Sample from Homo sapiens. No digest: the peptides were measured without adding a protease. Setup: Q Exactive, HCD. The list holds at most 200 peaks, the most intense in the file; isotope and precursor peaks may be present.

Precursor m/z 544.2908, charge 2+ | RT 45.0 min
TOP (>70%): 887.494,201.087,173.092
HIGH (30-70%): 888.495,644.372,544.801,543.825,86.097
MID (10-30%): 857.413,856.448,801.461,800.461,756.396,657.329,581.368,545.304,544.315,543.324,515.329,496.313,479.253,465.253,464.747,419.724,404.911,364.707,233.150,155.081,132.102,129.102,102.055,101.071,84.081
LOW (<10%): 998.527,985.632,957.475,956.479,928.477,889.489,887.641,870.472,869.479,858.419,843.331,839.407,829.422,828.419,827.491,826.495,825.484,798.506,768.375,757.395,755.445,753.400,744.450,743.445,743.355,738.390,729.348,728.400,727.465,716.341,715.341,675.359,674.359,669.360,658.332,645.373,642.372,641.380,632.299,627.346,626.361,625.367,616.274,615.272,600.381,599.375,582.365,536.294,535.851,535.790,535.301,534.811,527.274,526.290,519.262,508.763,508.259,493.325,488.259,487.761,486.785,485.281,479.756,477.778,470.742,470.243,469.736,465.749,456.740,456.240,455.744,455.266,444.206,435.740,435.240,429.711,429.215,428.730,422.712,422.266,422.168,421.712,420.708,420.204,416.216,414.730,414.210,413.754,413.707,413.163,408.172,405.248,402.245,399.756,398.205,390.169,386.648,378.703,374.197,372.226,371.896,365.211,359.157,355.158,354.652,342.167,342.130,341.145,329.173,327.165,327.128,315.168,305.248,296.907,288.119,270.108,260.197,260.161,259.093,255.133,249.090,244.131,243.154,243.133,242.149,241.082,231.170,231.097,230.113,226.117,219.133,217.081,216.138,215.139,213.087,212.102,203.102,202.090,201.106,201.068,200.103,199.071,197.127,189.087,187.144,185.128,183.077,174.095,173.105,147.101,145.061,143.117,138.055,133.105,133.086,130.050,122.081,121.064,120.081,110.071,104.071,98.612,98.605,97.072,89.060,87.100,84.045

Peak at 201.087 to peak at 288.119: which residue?
The residue mass of serine (S) is 87.032, which matches the gap of 87.032.

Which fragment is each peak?
84.045 imm(E-H2O)
86.097 imm(L/I)
87.100 imm(L/I)+i
101.071 imm(Q)
102.055 imm(E)
132.102 y(1)
133.105 y(1)+i
145.061 internal SG
173.092 a(2)
174.095 a(2)+i
183.077 b(2)-H2O
189.087 internal ES-CO
199.071 internal ES-H2O
201.087 b(2)
202.090 b(2)+i
217.081 internal ES
226.117 internal SGV-H2O
231.170 y(2)
244.131 internal SGV
270.108 b(3)-H2O
288.119 b(3)
327.128 b(4)-H2O
372.226 y(6)^2
414.210 internal ERQ
416.216 a(5)
420.204 b(8)-H2O^2
420.708 b(8)-H2O^2+i
444.206 b(5)
469.736 b(9)-H2O^2
515.329 y(4)
626.361 y(5)-H2O
627.346 y(5)-NH3
644.372 y(5)
645.373 y(5)+i
729.348 b(7)
743.445 y(6)
744.450 y(6)+i
800.461 y(7)
801.461 y(7)+i
839.407 b(8)-H2O
857.413 b(8)
858.419 b(8)+i
869.479 y(8)-H2O
870.472 y(8)-NH3
887.494 y(8)
888.495 y(8)+i
956.479 b(9)
957.475 b(9)+i
998.527 y(9)-H2O

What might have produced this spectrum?
AESGVERQVL (99%)

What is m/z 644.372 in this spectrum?
m/z 644.372 corresponds to y(5), i.e. the last 5 residues (ERQVL), charge 1+.